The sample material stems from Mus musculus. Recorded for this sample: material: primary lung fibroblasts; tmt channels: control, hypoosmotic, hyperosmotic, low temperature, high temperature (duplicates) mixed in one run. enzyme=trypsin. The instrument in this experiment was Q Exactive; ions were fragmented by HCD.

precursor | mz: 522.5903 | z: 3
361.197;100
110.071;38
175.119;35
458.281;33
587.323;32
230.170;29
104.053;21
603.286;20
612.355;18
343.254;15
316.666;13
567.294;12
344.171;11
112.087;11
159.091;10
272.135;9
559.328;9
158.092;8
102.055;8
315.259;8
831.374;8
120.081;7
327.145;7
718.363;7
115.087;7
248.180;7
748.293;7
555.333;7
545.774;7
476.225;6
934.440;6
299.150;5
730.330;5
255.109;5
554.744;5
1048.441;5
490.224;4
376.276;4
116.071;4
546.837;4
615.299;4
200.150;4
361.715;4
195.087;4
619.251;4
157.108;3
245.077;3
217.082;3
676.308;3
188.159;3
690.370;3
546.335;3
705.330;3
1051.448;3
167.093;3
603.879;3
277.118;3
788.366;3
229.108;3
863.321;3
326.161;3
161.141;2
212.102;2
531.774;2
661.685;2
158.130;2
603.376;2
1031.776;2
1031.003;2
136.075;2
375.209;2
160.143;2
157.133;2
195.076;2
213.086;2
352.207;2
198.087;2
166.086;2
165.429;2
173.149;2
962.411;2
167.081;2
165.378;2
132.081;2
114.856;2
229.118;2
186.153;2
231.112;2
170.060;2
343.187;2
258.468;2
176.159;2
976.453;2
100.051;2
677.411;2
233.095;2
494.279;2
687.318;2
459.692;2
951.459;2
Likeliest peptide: [TMT6plex]-LDEMTDRDWR (prob. 99%)
Calculated monoisotopic mass: 1564.7507 Da
Intensity explained: 64%
Cleavages seen: 8 of 9
Measured neutral mass: 1564.749 Da
Assigned peaks: 102.055 [E immonium], 104.053 [M immonium], 112.087 [R-NH3 immonium], 157.108 [y1-H2O], 158.092 [y1-NH3], 159.091 [W immonium], 175.119 [y1], 217.082 [internal TD], 230.170 [tag ion], 233.095 [internal MT], 245.077 [internal DE], 272.135 [internal DR], 315.259 [a1], 316.666 [y4++], 343.187 [y2-H2O], 343.254 [b1], 344.171 [y2-NH3], 361.197 [y2], 458.281 [b2], 476.225 [y3], 490.224 [y7++], 545.774 [b7++], 554.744 [y8++], 559.328 [a3], 587.323 [b3], 603.286 [b8++], 615.299 [y4-NH3], 687.318 [b9-H2O++], 690.370 [a4], 718.363 [b4], 730.330 [y5-NH3], 831.374 [y6-NH3], 934.440 [b6], 962.411 [y7-NH3]